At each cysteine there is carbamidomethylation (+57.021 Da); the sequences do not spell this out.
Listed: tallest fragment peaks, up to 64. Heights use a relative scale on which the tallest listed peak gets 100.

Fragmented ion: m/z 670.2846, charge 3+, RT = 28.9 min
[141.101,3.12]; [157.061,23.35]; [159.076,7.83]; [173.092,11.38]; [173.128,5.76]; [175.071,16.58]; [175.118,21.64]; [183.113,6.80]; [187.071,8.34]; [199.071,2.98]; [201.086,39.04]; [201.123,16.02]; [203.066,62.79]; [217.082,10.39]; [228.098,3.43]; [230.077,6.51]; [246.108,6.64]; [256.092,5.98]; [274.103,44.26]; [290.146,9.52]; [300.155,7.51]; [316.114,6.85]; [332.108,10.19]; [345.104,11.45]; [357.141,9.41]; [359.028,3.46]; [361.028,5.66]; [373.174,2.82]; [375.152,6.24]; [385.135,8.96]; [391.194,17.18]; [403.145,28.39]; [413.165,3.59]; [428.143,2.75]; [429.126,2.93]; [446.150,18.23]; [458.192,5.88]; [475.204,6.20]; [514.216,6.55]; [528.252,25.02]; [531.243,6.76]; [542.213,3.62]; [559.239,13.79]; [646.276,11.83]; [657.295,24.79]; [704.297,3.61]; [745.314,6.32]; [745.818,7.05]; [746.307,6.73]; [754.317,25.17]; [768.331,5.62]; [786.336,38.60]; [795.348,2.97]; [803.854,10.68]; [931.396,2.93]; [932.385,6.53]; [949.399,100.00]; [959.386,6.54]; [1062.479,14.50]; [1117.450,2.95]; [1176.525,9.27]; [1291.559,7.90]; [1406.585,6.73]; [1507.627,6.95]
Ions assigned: y1 175.118 | y2 290.146 | y3 391.194 | y4 528.252 | y5 657.295 | y6 786.336 | y7 949.399 | y7^2+ 475.204 | y8 1062.479 | y9 1176.525 | y10 1291.559 | y10^2+ 646.276 | y11 1406.585 | y12 1507.627 | y12^2+ 754.317 | y13^2+ 803.854 | b2 203.066 | b3 274.103 | b4 403.145 | y6-H2O 768.331 | y7-H2O 931.396 | y12-H2O^2+ 745.314 | b3-H2O 256.092 | b4-H2O 385.135 | a2 175.071 | a3 246.108 | a4 375.152 | DA-CO internal 159.076 | AE-CO internal 173.092 | VT-CO internal 173.128 | VT-H2O internal 183.113 | DA internal 187.071 | TD-H2O internal 199.071 | AE internal 201.086 | VT internal 201.123 | TD internal 217.082 | DN internal 230.077 | AEV internal 300.155 | DAE internal 316.114 | TDD internal 332.108 | DDN internal 345.104 | TDDN internal 446.150 | y12-H2O^2+ isotope 745.818
Sequence: SDAEVTDDNIYEEHTDR [confident]
Formula: C81H121N23O37; Explained intensity: 85%; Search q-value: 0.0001; Protein's organism: Toxoplasma gondii; Precursor neutral mass: 2007.832 Da

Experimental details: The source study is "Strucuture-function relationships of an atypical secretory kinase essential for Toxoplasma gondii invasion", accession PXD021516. Sample organism: Toxoplasma gondii GT1. Digestion protease: trypsin. Acquisition was done on Q Exactive Plus.